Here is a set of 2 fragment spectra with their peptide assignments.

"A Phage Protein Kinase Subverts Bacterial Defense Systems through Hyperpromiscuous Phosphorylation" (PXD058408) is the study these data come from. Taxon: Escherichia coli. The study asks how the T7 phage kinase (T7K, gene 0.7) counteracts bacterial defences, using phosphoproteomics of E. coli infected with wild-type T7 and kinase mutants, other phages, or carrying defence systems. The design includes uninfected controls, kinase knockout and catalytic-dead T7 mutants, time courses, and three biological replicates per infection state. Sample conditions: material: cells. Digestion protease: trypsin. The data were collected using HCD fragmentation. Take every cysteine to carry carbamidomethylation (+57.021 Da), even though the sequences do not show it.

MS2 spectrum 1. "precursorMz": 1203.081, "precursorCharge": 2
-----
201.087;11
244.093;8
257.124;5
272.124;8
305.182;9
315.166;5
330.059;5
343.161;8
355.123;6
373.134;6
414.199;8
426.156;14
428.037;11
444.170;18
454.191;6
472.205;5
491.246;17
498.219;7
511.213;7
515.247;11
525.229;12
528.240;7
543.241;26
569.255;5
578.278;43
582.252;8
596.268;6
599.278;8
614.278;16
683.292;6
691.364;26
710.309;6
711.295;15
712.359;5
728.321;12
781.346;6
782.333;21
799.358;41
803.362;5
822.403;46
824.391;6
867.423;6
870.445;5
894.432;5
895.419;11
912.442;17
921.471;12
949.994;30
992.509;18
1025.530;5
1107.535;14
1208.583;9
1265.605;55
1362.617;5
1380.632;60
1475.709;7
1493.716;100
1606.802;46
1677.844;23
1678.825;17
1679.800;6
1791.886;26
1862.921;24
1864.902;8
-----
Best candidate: AEAGDVANAILDGTDAVMLSGESAK
Probability correct: 0.99
Competing matches: none close
Share of listed intensity explained: 81%
Bond coverage: 19 of 24
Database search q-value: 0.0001
Order not fixed by the main ion series: A1-E2, G4-D5, G21-E22, S23-K25
Peak identities: [(305.182, "y3+"), (491.246, "y5+"), (578.278, "y6+"), (691.364, "y7+"), (822.403, "y8+"), (921.471, "y9+"), (992.509, "y10+"), (1107.535, "y11+"), (1208.583, "y12+"), (1265.605, "y13+"), (1380.632, "y14+"), (1493.716, "y15+"), (1606.802, "y16+"), (1677.844, "y17+"), (1791.886, "y18+"), (1862.921, "y19+"), (201.087, "b2+"), (272.124, "b3+"), (444.170, "b5+"), (543.241, "b6+"), (614.278, "b7+"), (728.321, "b8+"), (799.358, "b9+"), (912.442, "b10+"), (1025.530, "b11+"), (1362.617, "y14-H2O+"), (1475.709, "y15-H2O+"), (525.229, "b6-H2O+"), (596.268, "b7-H2O+"), (710.309, "b8-H2O+"), (711.295, "b8-NH3+"), (781.346, "b9-H2O+"), (782.333, "b9-NH3+"), (894.432, "b10-H2O+"), (895.419, "b10-NH3+"), (515.247, "a6+"), (244.093, "AGD internal"), (257.124, "ANA internal"), (343.161, "AGDV internal"), (373.134, "EAGD internal")]

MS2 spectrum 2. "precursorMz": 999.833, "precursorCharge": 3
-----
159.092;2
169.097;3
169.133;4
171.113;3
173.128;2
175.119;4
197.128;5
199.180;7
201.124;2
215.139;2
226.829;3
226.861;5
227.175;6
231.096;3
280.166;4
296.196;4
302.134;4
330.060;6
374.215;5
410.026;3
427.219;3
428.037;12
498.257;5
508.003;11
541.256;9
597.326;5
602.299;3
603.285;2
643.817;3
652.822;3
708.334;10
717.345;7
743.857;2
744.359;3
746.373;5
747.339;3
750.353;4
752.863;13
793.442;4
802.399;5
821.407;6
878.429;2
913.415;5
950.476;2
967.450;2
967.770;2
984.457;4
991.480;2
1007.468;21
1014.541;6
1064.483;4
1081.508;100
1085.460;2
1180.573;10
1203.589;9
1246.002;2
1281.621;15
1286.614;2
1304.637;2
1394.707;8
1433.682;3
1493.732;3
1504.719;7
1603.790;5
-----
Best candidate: KTAEDYLGEPVTEAVITVPAYFNDAQR
Probability correct: 0.99
Competing matches: none close
Share of listed intensity explained: 77%
Bond coverage: 17 of 26
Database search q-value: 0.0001
Order not fixed by the main ion series: K1-L7, P10-V11, N23-D24, A25-Q26
Peak identities: [(175.119, "y1+"), (374.215, "y3+"), (603.285, "y5+"), (750.353, "y6+"), (913.415, "y7+"), (984.457, "y8+"), (1081.508, "y9+"), (541.256, "y9++"), (1180.573, "y10+"), (1281.621, "y11+"), (1394.707, "y12+"), (821.407, "b7+"), (878.429, "b8+"), (1007.468, "b9+"), (1203.589, "b11+"), (602.299, "b11++"), (1304.637, "b12+"), (652.822, "b12++"), (1433.682, "b13+"), (717.345, "b13++"), (1504.719, "b14+"), (752.863, "b14++"), (1603.790, "b15+"), (802.399, "b15++"), (1064.483, "y9-NH3+"), (643.817, "b12-H2O++"), (708.334, "b13-H2O++"), (743.857, "b14-H2O++"), (950.476, "b18-NH3++"), (169.097, "PA internal"), (169.133, "PV-CO internal"), (171.113, "LG internal"), (173.128, "VT-CO internal"), (197.128, "PV internal"), (201.124, "VT internal"), (215.139, "IT internal"), (231.096, "TE internal"), (302.134, "TAE internal"), (427.219, "EPVT internal"), (498.257, "PVTEA internal"), (597.326, "PVTEAV internal"), (744.359, "b14-H2O++ isotope")]